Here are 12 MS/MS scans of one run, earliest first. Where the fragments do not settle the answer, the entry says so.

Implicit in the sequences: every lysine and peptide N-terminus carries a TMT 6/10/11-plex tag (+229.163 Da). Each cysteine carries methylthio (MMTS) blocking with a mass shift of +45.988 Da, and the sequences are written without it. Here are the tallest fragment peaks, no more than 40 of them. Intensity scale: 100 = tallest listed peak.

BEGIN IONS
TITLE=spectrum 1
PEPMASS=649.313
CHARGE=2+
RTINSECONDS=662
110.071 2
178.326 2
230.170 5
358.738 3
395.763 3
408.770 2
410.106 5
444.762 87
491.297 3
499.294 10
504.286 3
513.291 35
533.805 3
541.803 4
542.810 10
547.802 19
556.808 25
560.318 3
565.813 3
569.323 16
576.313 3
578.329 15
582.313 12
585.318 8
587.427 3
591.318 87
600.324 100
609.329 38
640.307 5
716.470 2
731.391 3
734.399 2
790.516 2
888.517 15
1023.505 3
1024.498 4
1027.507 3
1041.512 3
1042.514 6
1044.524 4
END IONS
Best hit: KEGDHS(ph)S - 0.95
Bond coverage: 4 of 6
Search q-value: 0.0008
Peptide ends: one end was not made by the enzyme
Order not fixed by the main ion series: G3-D4, S6-S7
Peak assignments: immonium H = 110.07, intact tag = 230.17, y(3) = 410.11, b(4) 2+ = 444.76, b(5)-H2O 2+ = 504.29, b(5) 2+ = 513.29, b(6)-H3PO4 2+ = 547.80, b(1) = 587.43, prec-H3PO4 2+ = 600.32, prec-H2O 2+ = 640.31, b(2) = 716.47, b(4) = 888.52

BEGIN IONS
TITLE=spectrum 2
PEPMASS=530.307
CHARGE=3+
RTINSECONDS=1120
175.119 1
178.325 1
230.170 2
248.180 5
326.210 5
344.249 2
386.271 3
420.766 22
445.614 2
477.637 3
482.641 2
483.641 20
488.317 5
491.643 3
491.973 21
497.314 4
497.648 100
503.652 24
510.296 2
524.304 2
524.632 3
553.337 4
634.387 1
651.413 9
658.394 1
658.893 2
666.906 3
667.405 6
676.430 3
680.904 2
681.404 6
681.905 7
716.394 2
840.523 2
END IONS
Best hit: RPVS(ph)PGKGPR - 0.45; alternatively other - 0.55
Peak assignments: y(1) = 175.12, intact tag = 230.17, b(4)-H3PO4 2+ = 326.21, b(1) = 386.27, y(6) 2+ = 420.77, prec-H3PO4 3+ = 497.65, prec-H2O 3+ = 524.30, prec-NH3 3+ = 524.63, y(9)-H3PO4 2+ = 553.34, b(4)-H3PO4 = 651.41, y(6) = 840.52

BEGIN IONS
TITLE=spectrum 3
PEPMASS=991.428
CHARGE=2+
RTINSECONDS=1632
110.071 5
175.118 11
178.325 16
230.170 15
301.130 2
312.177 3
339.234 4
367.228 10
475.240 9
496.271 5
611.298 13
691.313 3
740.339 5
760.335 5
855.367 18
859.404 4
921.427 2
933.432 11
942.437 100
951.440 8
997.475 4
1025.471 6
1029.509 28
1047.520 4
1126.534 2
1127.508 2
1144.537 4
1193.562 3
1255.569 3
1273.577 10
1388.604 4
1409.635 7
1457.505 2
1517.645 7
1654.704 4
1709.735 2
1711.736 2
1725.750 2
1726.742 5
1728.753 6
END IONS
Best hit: HEDEDGIVS(ph)SEYHR - 0.98
Bond coverage: 10 of 13
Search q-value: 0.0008
Peptide ends: one end was not made by the enzyme
Order not fixed by the main ion series: G6-I7, V8-S9, S10-E11
Peak assignments: immonium H = 110.07, y(1) = 175.12, intact tag = 230.17, internal-YH = 301.13, y(2) = 312.18, a(1) = 339.23, b(1) = 367.23, y(3) = 475.24, b(2) = 496.27, b(3) = 611.30, y(5) = 691.31, b(4) = 740.34, y(6)-H3PO4 = 760.34, b(5) = 855.37, y(7)-H3PO4 = 859.40, prec-H3PO4 2+ = 942.44, a(7) = 997.48, b(7) = 1025.47, y(9)-H3PO4 = 1029.51, y(10)-H3PO4 = 1144.54, b(9)-H3PO4 = 1193.56, y(11)-H3PO4 = 1273.58, y(12)-H3PO4 = 1388.60, b(11)-H3PO4 = 1409.64, y(13)-H3PO4 = 1517.65

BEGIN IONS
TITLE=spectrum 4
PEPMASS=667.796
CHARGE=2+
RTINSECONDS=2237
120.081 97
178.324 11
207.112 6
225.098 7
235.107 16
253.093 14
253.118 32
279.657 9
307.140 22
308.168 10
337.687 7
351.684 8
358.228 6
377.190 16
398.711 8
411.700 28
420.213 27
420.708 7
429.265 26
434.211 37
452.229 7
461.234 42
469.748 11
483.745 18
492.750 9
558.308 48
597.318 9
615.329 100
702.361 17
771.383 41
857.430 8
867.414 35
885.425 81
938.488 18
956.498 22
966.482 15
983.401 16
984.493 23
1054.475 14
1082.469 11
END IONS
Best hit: AGAEGSS(ph)NVFS - 0.99
Bond coverage: 7 of 10
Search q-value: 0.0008
Peptide ends: one end was not made by the enzyme
Order not fixed by the main ion series: A1-G2, S7-N8, F10-S11
Peak assignments: immonium F = 120.08, y(2)-H2O = 235.11, y(2) = 253.12, b(2) = 358.23, b(3) = 429.27, b(4) = 558.31, b(5)-H2O = 597.32, b(5) = 615.33, b(6) = 702.36, b(7)-H3PO4 = 771.38, b(8)-H3PO4 = 885.43, b(8) = 983.40, b(9)-H3PO4 = 984.49, a(9) = 1054.48, b(9) = 1082.47

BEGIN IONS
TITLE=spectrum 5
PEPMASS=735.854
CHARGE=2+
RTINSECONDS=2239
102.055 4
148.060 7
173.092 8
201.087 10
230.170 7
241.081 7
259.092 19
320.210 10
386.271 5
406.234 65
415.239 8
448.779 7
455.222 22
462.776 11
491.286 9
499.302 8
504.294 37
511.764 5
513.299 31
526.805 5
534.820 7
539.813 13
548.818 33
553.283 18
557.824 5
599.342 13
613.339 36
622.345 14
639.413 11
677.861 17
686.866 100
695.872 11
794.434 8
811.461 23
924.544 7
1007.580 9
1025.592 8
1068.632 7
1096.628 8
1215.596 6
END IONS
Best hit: RAIS(ph)GDLTAEE - 0.99
Bond coverage: 4 of 10
Peptide ends: one end was not made by the enzyme
Order not fixed by the main ion series: A2-D6, T8-E10
Peak assignments: immonium E = 102.06, y(1) = 148.06, internal-TA = 173.09, internal-AE = 201.09, intact tag = 230.17, y(2)-H2O = 259.09, b(1) = 386.27, b(6)-H3PO4 2+ = 406.23, b(6) 2+ = 455.22, b(7)-H3PO4 2+ = 462.78, b(7) 2+ = 511.76, b(8)-H3PO4 2+ = 513.30, b(9)-H3PO4 2+ = 548.82, b(8)-H2O 2+ = 553.28, b(10)-H3PO4 2+ = 613.34, b(4)-H3PO4 = 639.41, prec-H3PO4 2+ = 686.87, b(6)-H3PO4 = 811.46, b(7)-H3PO4 = 924.54, b(8)-H3PO4 = 1025.59, b(9)-H3PO4 = 1096.63

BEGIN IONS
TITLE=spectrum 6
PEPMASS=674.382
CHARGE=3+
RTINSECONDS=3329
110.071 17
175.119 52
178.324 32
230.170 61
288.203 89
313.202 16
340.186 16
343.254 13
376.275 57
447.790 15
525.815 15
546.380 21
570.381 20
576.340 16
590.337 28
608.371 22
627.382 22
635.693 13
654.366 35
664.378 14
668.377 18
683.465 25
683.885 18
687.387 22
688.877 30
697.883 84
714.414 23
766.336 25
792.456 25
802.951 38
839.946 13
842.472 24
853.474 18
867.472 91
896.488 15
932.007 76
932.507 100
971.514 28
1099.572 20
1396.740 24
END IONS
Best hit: LGS(-h2o)RPSIQEQSPLELR - 0.85; alternatively other - 0.15
Bond coverage: 10 of 15
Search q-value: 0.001
Order not fixed by the main ion series: G2-R4, P5-I7, P12-L13
Peak assignments: y(1) = 175.12, intact tag = 230.17, y(2) = 288.20, b(4) 2+ = 313.20, internal-PLE = 340.19, b(1) = 343.25, b(8) 2+ = 525.82, b(9) 2+ = 590.34, b(4)-NH3 = 608.37, y(5) = 627.38, b(10) 2+ = 654.37, prec-H2O 3+ = 668.38, b(11)-H2O 2+ = 688.88, b(11) 2+ = 697.88, y(6) = 714.41, b(6)-NH3 = 792.46, b(13) 2+ = 802.95, y(15) 2+ = 839.95, y(7) = 842.47, b(14) 2+ = 867.47, y(8) = 971.51, y(9) = 1099.57, y(12) = 1396.74

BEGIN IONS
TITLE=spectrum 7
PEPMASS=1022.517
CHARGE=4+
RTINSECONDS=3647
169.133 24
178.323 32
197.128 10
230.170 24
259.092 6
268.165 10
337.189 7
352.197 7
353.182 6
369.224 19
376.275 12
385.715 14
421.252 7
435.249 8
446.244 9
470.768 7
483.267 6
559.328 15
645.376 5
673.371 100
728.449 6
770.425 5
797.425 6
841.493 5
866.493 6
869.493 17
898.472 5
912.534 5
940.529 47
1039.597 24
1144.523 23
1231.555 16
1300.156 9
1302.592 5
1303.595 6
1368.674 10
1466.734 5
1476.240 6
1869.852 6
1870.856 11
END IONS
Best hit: DTLNPVAVPVSS(ph)PTATKPSPANTASPCTSNINPPR at M+1 - 0.55; alternatively DTLNPVAVPVS(ph)SPTATKPSPANTASPCTSNINPPR at M+1 - 0.15; alternatively DTLNPVAVPVSSPTAT(ph)KPSPANTASPCTSNINPPR at M+1 - 0.05; alternatively DTLNPVAVPVSSPT(ph)ATKPSPANTASPCTSNINPPR at M+1 - 0.05; alternatively other - 0.20
The fragments leave the site open.
Peak assignments (first sequence): internal-PV-CO = 169.13, internal-PV = 197.13, intact tag = 230.17, internal-PVA = 268.17, y(3)-NH3 = 352.20, internal-PSPA = 353.18, y(3) = 369.22, b(2) = 446.24, y(4) = 483.27, b(3) = 559.33, a(4) = 645.38, b(4) = 673.37, internal-PTATK = 728.45, b(5) = 770.43, y(7) = 797.43, a(6) = 841.49, b(6) = 869.49, y(8) = 898.47, a(7) = 912.53, b(7) = 940.53, b(8) = 1039.60, y(10) = 1144.52, y(11) = 1231.56, y(12) = 1302.59, y(12) isotope = 1303.60, y(18) = 1869.85, y(18) isotope = 1870.86

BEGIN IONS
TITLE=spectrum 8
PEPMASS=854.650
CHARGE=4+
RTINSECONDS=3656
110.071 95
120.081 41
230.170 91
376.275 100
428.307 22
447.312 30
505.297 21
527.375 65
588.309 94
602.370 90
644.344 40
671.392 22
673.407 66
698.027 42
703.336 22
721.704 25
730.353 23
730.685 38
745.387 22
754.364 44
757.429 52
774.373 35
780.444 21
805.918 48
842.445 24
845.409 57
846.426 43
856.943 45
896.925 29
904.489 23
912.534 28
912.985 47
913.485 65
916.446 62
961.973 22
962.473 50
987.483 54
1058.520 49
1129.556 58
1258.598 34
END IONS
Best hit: TSLAS(ph)LRS(ph)EQSN(deam)GSVLHEAAAAAADSPAGTR - 0.70; alternatively other - 0.30
Peak assignments: immonium H = 110.07, intact tag = 230.17, y(6) = 588.31, b(4) = 602.37, b(5)-H3PO4 = 671.39, y(7) = 703.34, y(8) = 774.37, y(9) = 845.41, y(10) = 916.45, b(16)-H3PO4 2+ = 961.97, y(11) = 987.48, y(12) = 1058.52, y(13) = 1129.56, y(14) = 1258.60

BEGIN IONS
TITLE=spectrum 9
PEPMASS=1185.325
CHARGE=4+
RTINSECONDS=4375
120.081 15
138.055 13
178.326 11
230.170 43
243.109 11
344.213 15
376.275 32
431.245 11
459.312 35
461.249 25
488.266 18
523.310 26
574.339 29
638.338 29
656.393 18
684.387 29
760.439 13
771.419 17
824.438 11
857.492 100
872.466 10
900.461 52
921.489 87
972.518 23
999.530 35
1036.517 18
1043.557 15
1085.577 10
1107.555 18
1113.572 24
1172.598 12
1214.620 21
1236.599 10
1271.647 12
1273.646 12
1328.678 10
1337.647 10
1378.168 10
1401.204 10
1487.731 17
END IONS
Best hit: NSGPVSEVNTGFS(ph)PEVKEELNGSFLNQTEADPSVDM(ox)K at M+2 - 0.90
Bond coverage: 19 of 36
Order not fixed by the main ion series: P4-V5, F12-Q27, S33-V34
Peak assignments: immonium F = 120.08, intact tag = 230.17, internal-NQ = 243.11, b(1) = 344.21, y(1) = 376.28, b(2) = 431.25, y(2)-CH4SO = 459.31, y(6) 2+ = 461.25, b(3) = 488.27, y(2) = 523.31, y(3)-CH4SO = 574.34, y(3) = 638.34, a(5) = 656.39, b(5) = 684.39, y(5)-CH4SO = 760.44, b(6) = 771.42, y(5) = 824.44, y(6)-CH4SO = 857.49, a(7) = 872.47, b(7) = 900.46, y(6) = 921.49, y(7)-CH4SO = 972.52, b(8) = 999.53, y(7) = 1036.52, y(8)-CH4SO = 1043.56, b(17)-H3PO4 2+ = 1085.58, y(8) = 1107.56, b(9) = 1113.57, y(9)-CH4SO = 1172.60, b(10) = 1214.62, y(9) = 1236.60, b(11) = 1271.65, y(10)-CH4SO = 1273.65, y(10) = 1337.65, b(13)-H3PO4 = 1487.73

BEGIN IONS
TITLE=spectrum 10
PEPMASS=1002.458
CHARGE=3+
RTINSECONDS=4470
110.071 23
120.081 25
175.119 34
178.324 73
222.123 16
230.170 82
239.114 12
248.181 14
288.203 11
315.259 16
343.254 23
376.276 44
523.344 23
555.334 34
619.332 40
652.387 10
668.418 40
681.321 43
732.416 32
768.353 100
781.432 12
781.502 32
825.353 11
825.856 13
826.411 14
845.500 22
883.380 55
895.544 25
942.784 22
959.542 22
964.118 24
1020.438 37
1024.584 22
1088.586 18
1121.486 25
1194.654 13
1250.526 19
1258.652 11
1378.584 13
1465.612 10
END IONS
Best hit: LM(ox)ELLNETS(ph)PSSQETHDSPFCLR - 0.70; alternatively LM(ox)ELLNET(ph)SPSSQETHDSPFCLR - 0.20; alternatively other - 0.10
The fragments leave the site open.
Peak assignments (first sequence): immonium H = 110.07, immonium F = 120.08, y(1) = 175.12, intact tag = 230.17, internal-TH = 239.11, y(2) = 288.20, a(1) = 315.26, b(1) = 343.25, b(3)-CH4SO = 555.33, b(3) = 619.33, b(4)-CH4SO = 668.42, y(5) = 681.32, b(4) = 732.42, y(6) = 768.35, b(5)-CH4SO = 781.50, y(14) 2+ = 825.35, y(14) 2+ isotope = 825.86, b(5) = 845.50, y(7) = 883.38, b(6)-CH4SO = 895.54, b(6) = 959.54, y(8) = 1020.44, b(7)-CH4SO = 1024.58, b(7) = 1088.59, y(9) = 1121.49, y(10) = 1250.53, b(9)-H3PO4 = 1258.65, y(11) = 1378.58, y(12) = 1465.61

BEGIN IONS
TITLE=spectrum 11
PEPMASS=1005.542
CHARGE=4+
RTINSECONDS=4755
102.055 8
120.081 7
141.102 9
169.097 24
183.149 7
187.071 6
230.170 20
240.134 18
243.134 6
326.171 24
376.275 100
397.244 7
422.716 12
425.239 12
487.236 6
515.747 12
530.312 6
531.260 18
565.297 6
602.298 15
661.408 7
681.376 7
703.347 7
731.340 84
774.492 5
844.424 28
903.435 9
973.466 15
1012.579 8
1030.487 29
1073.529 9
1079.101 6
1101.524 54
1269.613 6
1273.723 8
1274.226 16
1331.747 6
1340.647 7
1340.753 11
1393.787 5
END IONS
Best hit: DADAEIEGAPAAPLDVVSLDANKDYIIISW(diox)K - 0.40; alternatively other - 0.60
Peak assignments: immonium E = 102.06, internal-AP-CO = 141.10, internal-AP = 169.10, internal-AD = 187.07, intact tag = 230.17, internal-APA = 240.13, internal-EI = 243.13, internal-PLD = 326.17, y(1) = 376.28, internal-PLDV = 425.24, b(3) = 531.26, internal-PAAPLD = 565.30, b(4) = 602.30, y(3) = 681.38, a(5) = 703.35, b(5) = 731.34, b(6) = 844.42, b(7) = 973.47, b(8) = 1030.49, a(9) = 1073.53, b(9) = 1101.52, b(11) = 1269.61, y(19)-NH3 2+ = 1331.75, b(12) = 1340.65

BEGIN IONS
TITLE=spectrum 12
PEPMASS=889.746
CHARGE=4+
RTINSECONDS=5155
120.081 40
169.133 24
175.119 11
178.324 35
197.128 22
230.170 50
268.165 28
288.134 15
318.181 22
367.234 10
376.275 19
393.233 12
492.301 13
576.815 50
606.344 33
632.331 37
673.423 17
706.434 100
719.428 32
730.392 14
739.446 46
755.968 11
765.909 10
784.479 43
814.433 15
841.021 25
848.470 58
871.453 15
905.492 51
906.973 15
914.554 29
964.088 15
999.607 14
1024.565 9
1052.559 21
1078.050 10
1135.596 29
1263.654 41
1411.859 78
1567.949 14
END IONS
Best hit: YVNLEGFT(ph)QPVAVFLGVPFAKPPLGSLR at M+1 - 0.99
Bond coverage: 16 of 27
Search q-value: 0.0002
Order not fixed by the main ion series: T8-V11, P18-K21, P22-L27
Peak assignments: immonium F = 120.08, internal-PV-CO = 169.13, y(1) = 175.12, internal-PV = 197.13, intact tag = 230.17, internal-PVA = 268.17, internal-AVF = 318.18, internal-PVAV = 367.23, b(1) = 393.23, b(2) = 492.30, b(3) = 606.34, internal-PFAK = 673.42, y(11) 2+ = 706.43, b(4) = 719.43, y(7) = 739.45, y(12) 2+ = 755.97, y(13) 2+ = 784.48, y(14) 2+ = 841.02, b(5) = 848.47, b(6) = 905.49, y(15) 2+ = 914.55, y(16) 2+ = 964.09, y(17) 2+ = 999.61, a(7) = 1024.57, b(7) = 1052.56, b(8)-H3PO4 = 1135.60, b(9)-H3PO4 = 1263.65, y(11) = 1411.86, y(13) = 1567.95

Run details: The analysed material came from Mus musculus. Conditions of this sample: strain: C57BL/6J; material: quadriceps muscle; extract: TiO2 phosphopeptide enrichment (acetyl-lysine flow-through); sex: female; mixed groups: young, aged, aged + Corylin, pooled reference. Enzyme used for proteolysis: trypsin. Instrument: Orbitrap Fusion Lumos.